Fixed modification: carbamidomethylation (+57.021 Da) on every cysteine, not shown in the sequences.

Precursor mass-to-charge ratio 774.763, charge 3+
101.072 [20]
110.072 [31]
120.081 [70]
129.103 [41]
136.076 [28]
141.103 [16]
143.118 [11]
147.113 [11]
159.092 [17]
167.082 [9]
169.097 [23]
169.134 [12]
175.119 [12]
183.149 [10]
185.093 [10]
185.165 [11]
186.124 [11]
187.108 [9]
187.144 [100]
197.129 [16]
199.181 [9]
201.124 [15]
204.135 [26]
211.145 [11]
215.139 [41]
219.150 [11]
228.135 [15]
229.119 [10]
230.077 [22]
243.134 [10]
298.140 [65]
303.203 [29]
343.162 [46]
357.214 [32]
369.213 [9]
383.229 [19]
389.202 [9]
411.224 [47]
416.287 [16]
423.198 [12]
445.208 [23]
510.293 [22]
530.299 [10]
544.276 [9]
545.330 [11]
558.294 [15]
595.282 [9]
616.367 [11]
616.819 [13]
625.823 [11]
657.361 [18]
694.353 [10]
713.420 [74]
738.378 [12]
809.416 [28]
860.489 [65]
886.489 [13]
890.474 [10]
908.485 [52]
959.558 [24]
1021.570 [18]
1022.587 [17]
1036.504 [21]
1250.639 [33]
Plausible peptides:
* TLTAVHDAVLNDLVFPAEIVGK: almost certain, 99%
Elemental formula: C106H172N26O32 | Monoisotopic mass: 2321.2631 Da | Cleavages seen: 15 of 21 | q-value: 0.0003 | Neutral mass: 2321.267 Da | Order not shown by the fragments: T1-L2, T3-D7, N11-D12
Identified fragments: immonium H (110.072), immonium F (120.081), y1-H2O (129.103), int. PA-CO (141.103), y1 (147.113), int. PA (169.097), y2-H2O (186.124), y2-NH3 (187.108), a2 (187.144), b2-H2O (197.129), int. DL-CO (201.124), y2 (204.135), b2 (215.139), int. LN (228.135), int. DL (229.119), int. ND (230.077), int. EI (243.134), int. PAE (298.140), y3 (303.203), int. LND (343.162), y7^2 (357.214), b4-H2O (369.213), int. PAEI (411.224), y4 (416.287), int. AVHD (423.198), int. FPAE (445.208), int. PAEIV (510.293), y5 (545.330), y6 (616.367), b12-H2O^2 (616.819), b12^2 (625.823), y7 (713.420), b7 (738.378), b8 (809.416), y8 (860.489), b9-H2O (890.474), b9 (908.485), y9 (959.558), b10 (1021.570), b12 (1250.639)

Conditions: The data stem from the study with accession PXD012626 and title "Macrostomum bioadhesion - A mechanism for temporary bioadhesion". The origin of the sample is Macrostomum lignano. Experimental condition: strain: DV1. Peptides were generated by digestion with trypsin. Spectra were acquired by HCD fragmentation; the instrument was Q Exactive.